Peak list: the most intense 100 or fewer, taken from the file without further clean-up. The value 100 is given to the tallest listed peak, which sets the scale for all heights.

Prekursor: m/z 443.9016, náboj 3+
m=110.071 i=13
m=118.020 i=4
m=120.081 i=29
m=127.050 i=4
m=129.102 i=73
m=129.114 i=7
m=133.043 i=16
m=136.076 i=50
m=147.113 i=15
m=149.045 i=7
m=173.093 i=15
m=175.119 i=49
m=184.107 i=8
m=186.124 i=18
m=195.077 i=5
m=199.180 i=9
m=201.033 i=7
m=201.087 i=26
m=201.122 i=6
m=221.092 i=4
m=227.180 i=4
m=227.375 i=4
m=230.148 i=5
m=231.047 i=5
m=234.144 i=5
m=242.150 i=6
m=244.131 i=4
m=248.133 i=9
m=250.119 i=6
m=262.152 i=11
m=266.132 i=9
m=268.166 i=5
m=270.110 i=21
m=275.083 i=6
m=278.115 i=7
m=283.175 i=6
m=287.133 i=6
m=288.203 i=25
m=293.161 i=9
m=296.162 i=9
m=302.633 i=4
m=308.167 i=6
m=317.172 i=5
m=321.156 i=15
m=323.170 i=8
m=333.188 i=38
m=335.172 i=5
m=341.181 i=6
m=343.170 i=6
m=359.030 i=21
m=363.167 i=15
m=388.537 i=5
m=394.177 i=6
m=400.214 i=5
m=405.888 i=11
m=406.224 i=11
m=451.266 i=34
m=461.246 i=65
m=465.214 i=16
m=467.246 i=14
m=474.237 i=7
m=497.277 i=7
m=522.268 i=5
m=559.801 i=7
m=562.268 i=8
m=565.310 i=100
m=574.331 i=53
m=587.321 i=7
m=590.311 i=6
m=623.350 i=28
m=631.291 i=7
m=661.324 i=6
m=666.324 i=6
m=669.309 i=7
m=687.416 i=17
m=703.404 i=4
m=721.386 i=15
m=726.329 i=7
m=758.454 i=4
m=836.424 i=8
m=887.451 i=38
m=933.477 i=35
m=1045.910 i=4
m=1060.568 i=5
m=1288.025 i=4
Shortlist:
- NPGKPDGVNYIR: 99%
Calculated mass: 1328.6837 Da | Bonds covered: 9 of 11
Fragment ions: 129.114: immonium R | 136.076: immonium Y | 175.119: y1 | 184.107: a2 | 195.077: b2-17 | 270.110: internal PDG | 283.175: internal PGK | 288.203: y2 | 341.181: internal KPD | 405.888: y11^3 | 406.224: y11^3 M+1 | 451.266: y3 | 467.246: y8^2 | 559.801: y10^2 | 565.310: y4 | 666.324: b7 | 836.424: y7 | 933.477: y8
Looks chimeric with: EALLQASR, 2+, precursor 444.25. Ions: 201.087: b2 | 262.152: y2 | 333.188: y3 | 461.246: y4 | 574.331: y5 | 687.416: y6 | 758.454: y7

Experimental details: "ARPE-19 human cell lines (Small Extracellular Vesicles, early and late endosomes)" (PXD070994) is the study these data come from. The sample is from Homo sapiens. Recorded for this sample: strain: ARPE-19; material: late endosomes; genotype: wild type. Cleaved with trypsin. Mass spectrometer used: Q Exactive HF.